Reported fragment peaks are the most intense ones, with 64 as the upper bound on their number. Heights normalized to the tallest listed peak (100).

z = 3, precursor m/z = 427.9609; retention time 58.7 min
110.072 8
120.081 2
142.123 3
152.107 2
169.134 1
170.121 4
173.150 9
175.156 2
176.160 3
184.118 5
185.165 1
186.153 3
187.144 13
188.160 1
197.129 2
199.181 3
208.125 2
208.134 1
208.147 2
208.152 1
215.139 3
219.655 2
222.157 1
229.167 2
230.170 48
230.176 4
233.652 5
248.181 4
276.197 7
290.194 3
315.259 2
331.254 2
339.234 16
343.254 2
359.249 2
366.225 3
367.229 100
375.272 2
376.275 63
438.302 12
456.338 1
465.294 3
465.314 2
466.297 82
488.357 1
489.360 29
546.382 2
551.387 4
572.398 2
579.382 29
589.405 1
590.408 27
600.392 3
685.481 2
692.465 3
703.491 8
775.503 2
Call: [TMT6plex]-HVLLTLK[TMT6plex]
Probability: 0.70
Lower-ranked matches: [TMT6plex]-HVLLTIK[TMT6plex] (prob. 0.25)
These differ only by I and L, which have the same mass.
Precursor neutral mass: 1280.861 Da
Peak assignments under the best match:
- y1, 376.275
- y2, 489.360
- y3, 590.408
- y4, 703.491
- b1, 367.229
- b1(2+), 184.118
- b2, 466.297
- b2(2+), 233.652
- b3, 579.382
- b3(2+), 290.194
- b4, 692.465
- y1-NH3, 359.249
- y3-H2O, 572.398
- y4-H2O, 685.481
- b5-H2O, 775.503
- a1, 339.234
- a2, 438.302
- a3, 551.387
- internal-LT-CO, 187.144
- internal-LT-H2O, 197.129
- internal-LT, 215.139
- imm H, 110.072
- tag ion, 230.170

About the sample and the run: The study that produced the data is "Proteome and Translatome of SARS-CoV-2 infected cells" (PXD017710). Material from Homo sapiens was analysed. Sample details: run type: fraction series; material: cells; fraction: 8. The proteins were cleaved with trypsin. How were the spectra acquired? On Q Exactive HF, using HCD.